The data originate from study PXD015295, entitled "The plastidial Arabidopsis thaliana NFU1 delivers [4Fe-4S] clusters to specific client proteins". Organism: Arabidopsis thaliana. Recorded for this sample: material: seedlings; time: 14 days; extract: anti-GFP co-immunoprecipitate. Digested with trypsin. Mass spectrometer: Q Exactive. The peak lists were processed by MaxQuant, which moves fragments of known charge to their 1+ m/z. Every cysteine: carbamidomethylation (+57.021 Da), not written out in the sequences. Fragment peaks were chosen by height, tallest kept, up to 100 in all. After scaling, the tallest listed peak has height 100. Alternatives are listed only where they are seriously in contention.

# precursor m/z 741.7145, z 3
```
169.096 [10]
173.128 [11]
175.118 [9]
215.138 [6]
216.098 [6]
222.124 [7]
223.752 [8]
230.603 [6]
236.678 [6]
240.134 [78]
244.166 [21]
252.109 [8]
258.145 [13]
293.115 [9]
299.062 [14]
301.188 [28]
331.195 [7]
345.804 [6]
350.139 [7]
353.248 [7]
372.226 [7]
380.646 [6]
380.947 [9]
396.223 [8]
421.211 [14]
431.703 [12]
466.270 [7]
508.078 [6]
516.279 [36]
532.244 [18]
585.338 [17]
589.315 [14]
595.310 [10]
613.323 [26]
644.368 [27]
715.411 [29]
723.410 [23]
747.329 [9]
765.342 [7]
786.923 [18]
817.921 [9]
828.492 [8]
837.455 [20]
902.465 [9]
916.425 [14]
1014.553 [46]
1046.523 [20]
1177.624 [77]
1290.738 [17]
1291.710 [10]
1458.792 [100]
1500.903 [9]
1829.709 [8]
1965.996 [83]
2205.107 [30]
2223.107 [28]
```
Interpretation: EKYETNPALYGELAKGQSPK, 99%
Mods: none | Theoretical neutral mass: 2222.1219 Da | Error: -0.1 ppm | Neutral mass: 2222.122 Da
Peak identities: 244.17 = y2, 331.20 = y3, 516.28 = y5, 644.37 = y6, 715.41 = y7, 828.49 = y8, 1014.55 = y10, 1177.62 = y11, 589.32 = y11^2, 1458.79 = y14, 786.92 = y15^2, 837.46 = y16^2, 1966.00 = y18, 258.15 = b2, 421.21 = b3, 765.34 = b6, 431.70 = b7^2, 1046.52 = b9, 240.13 = b2-H2O, 532.24 = b4-H2O, 747.33 = b6-H2O, 169.10 = int(PA), 216.10 = int(TN), 293.12 = int(YE), 396.22 = int(NPAL)